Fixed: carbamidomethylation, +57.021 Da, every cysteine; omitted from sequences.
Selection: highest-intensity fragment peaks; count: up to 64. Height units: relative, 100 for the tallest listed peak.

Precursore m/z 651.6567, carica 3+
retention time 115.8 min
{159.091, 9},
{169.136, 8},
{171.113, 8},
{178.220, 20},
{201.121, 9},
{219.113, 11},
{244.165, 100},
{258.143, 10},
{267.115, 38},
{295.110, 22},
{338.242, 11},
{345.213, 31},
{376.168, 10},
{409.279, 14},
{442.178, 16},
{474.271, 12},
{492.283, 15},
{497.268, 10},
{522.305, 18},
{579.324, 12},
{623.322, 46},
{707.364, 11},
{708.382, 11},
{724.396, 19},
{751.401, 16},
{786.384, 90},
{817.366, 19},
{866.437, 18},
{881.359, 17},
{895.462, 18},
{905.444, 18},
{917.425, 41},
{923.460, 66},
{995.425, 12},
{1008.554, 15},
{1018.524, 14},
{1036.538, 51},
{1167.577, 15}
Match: GLTLHGATN[+0.9840]GLMYMFTPK
Certainty: very strong
Mods: deamidation on N9; Chemical formula: C88H137N21O25S2; Theoretical neutral mass: 1951.9536 Da; Error: -2.7 ppm; Bond coverage: 12 of 17; Protein match: Sodium- and chloride-dependent transporter XTRP3 (SLC6A20, Q9NP91); Protein's organism: Homo sapiens; Neutral mass: 1951.948 Da; Order not fixed by the main ion series: G1-L2, T3-H5, A7-T8, P17-K18
Peak assignments: 244.165 is y2, 345.213 is y3, 492.283 is y4, 623.322 is y5, 786.384 is y6, 917.425 is y7, 171.113 is b2, 522.305 is b5, 579.324 is b6, 751.401 is b8, 866.437 is b9, 923.460 is b10, 1036.538 is b11, 1167.577 is b12, 474.271 is y4-H2O, 905.444 is b10-H2O, 1018.524 is b11-H2O, 895.462 is a10, 267.115 is int. MY-CO, 295.110 is int. MY, 442.178 is int. YMF

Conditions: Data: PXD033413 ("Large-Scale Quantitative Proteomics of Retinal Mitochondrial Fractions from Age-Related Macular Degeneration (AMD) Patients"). Sample organism: Homo sapiens. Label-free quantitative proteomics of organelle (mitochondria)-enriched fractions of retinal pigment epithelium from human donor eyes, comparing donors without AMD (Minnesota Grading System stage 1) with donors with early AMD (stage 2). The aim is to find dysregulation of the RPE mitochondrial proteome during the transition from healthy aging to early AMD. Sample details: material: retinal pigment epithelium, organelle-enriched fraction; clinical group: early AMD (Minnesota Grading System stage 2). Proteolysis was carried out with trypsin. Instrument: Orbitrap Fusion Lumos.